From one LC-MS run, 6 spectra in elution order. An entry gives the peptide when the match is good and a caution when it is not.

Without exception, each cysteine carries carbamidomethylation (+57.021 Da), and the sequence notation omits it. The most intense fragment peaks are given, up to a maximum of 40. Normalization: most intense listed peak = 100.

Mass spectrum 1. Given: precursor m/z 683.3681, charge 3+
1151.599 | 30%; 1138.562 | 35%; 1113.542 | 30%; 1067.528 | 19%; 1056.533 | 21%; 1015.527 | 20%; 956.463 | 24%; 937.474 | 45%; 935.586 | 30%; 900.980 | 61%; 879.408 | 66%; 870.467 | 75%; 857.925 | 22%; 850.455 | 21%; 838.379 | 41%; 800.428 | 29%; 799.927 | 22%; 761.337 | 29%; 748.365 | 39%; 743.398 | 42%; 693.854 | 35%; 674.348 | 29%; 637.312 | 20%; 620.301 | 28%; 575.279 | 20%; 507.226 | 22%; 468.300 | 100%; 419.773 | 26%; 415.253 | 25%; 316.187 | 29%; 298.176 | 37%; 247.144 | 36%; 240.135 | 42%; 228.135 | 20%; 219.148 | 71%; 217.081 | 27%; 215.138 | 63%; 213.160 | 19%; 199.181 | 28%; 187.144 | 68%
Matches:
1. VFTTLVLCDKPVVSESPR selected as M+1	very high
Ions assigned:
870.467  y8
219.148  a2
900.980  y16++
298.176  int(TTL-H2O)
247.144  b2
693.854  y12++
674.348  y6
800.428  y14++ M+1
316.187  int(TTL)
415.253  int(TTLV)
799.927  y14++
850.455  y15++
637.312  y11++
575.279  y5

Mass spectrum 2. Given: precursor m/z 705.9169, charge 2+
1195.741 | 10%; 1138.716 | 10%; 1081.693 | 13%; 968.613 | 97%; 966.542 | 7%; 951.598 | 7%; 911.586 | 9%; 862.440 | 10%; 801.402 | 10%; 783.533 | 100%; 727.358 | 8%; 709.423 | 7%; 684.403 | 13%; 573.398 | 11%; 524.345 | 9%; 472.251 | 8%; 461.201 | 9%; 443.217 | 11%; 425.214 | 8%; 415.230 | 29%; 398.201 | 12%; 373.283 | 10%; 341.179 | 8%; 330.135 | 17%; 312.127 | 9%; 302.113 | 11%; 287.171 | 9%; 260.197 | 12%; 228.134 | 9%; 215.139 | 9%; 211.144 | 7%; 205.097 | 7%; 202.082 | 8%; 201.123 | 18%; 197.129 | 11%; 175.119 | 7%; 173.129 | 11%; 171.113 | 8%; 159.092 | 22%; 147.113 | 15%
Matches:
1. GASGGIGQPLSLLLK	very high
Ions assigned:
783.533  y7
968.613  y9
415.230  a6
201.123  int(LS)
330.135  b5
147.113  y1
1081.693  y10
260.197  y2
443.217  b6
573.398  y5
173.129  int(LS-CO)
373.283  y3
1195.741  y12
1138.716  y11
524.345  int(PLSLL)
911.586  y8
312.127  b5-H2O
228.134  int(GGI)
202.082  int(SGG)
425.214  b6-H2O
171.113  int(GI)
211.144  int(PL)
951.598  y9-NH3

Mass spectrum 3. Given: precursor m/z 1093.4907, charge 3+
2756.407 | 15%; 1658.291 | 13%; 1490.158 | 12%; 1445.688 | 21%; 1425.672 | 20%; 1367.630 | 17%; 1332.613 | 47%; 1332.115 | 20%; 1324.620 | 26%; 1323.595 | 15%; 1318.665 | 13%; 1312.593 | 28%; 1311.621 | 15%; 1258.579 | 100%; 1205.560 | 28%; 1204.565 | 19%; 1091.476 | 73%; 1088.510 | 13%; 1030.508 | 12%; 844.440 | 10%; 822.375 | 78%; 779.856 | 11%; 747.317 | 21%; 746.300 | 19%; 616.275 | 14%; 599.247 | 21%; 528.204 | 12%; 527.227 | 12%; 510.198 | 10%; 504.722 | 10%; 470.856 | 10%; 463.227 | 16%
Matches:
1. SNTGGQAFPQ(deam)CVFDHWQILPGDPFDNSSR	moderate
2. SNTGGQAFPQCVFDHWQ(deam)ILPGDPFDNSSR	very low
Too few site-determining ions to place the modification firmly.
Ions assigned under the best match:
1258.579  y21++
822.375  y7
1091.476  y10
1332.613  y22++ M+1
1205.560  y11 M+1
1445.688  y13
599.247  b7-NH3
1332.115  y22++
746.300  b8-NH3
1204.565  y11
1367.630  y23++
463.227  y4
1323.595  y22-NH3++
616.275  b7
528.204  b6-NH3
527.227  b6-H2O

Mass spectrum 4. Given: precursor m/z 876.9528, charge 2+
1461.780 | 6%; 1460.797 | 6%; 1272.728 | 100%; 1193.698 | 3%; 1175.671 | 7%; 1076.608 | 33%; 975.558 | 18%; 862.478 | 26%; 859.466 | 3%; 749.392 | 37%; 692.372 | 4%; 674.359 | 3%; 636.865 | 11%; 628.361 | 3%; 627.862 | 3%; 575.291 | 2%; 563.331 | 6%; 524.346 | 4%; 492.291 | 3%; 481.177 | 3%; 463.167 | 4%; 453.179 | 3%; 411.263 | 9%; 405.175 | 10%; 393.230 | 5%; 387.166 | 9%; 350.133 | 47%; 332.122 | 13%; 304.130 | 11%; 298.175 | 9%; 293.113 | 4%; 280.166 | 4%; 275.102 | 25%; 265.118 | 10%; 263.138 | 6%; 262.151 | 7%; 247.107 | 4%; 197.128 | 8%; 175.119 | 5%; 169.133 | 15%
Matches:
1. EYGMPVTLIGEAVFAR	very high
Ions assigned:
1272.728  y12
350.133  b3
749.392  y7
1076.608  y10
862.478  y8
275.102  b2-H2O
975.558  y9
169.133  int(PV-CO)
332.122  b3-H2O
636.865  y12++
265.118  a2
298.175  int(PVT)
411.263  int(PVTL)
197.128  int(PV)
1175.671  y11
1460.797  y14
563.331  y5
393.230  y3
175.119  y1
280.166  int(PVT-H2O)
692.372  y6
463.167  b4-H2O
524.346  int(PVTLI)
293.113  b2
481.177  b4
628.361  y12-NH3++
453.179  a4
492.291  y4
627.862  y12-H2O++
674.359  y6-H2O

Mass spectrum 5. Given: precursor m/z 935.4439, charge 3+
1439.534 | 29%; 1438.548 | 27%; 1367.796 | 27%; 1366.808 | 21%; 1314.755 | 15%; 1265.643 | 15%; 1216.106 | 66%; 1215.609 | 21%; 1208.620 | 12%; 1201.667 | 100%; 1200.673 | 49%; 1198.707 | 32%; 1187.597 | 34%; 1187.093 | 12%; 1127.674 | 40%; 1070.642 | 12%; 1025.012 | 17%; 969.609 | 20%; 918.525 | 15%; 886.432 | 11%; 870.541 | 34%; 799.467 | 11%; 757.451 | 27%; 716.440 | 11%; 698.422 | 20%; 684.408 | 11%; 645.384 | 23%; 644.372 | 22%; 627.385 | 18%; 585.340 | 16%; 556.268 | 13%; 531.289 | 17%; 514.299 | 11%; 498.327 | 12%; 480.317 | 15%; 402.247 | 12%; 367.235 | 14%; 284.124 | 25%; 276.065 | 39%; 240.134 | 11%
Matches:
1. DCVGPEVENACANPAAGTVILLENLR + a sodium ion in place of a proton (+21.982 Da) (site open)	high
Ions assigned:
1127.674  y10
276.065  b2
870.541  y7
1198.707  y11
1438.548  b13
757.451  y6
644.372  y5
1215.609  y23++
1366.808  y13
969.609  y8
531.289  y4
1070.642  y9
1187.093  y22++
402.247  y3
240.134  int(PAA)

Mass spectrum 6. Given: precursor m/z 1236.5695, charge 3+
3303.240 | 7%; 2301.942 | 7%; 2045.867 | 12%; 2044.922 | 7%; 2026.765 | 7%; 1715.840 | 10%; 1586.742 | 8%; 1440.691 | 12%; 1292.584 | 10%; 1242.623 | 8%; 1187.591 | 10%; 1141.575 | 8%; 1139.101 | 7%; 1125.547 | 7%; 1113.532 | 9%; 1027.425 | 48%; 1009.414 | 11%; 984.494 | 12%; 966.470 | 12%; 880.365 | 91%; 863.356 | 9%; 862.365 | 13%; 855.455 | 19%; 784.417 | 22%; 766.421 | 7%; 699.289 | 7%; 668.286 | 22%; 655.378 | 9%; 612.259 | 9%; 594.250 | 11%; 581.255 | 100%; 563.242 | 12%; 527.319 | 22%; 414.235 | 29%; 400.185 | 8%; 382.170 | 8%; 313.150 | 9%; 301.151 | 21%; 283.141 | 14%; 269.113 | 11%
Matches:
1. ATQLLQEAEEEFWQNQHPQPYIFPDSPGGTSY	high
Ions assigned:
581.255  y6
880.365  y9
1027.425  y10
414.235  b4
527.319  b5
668.286  y7
784.417  b7
301.151  b3
855.455  b8
283.141  b3-H2O
862.365  y9-H2O
563.242  y6-H2O
984.494  b9
1009.414  y10-H2O
269.113  y2
1113.532  b10
655.378  b6
313.150  int(PGGT)
400.185  int(PGGTS)

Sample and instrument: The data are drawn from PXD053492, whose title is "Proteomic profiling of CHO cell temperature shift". Species sampled: Cricetulus griseus. Sample details: strain: CHO-K1 (monoclonal antibody producing); material: cells; medium: SFM-II; treatment: temperature shift to 31 °C. Digestion of the proteins employed trypsin. These are HCD spectra acquired on Orbitrap Eclipse.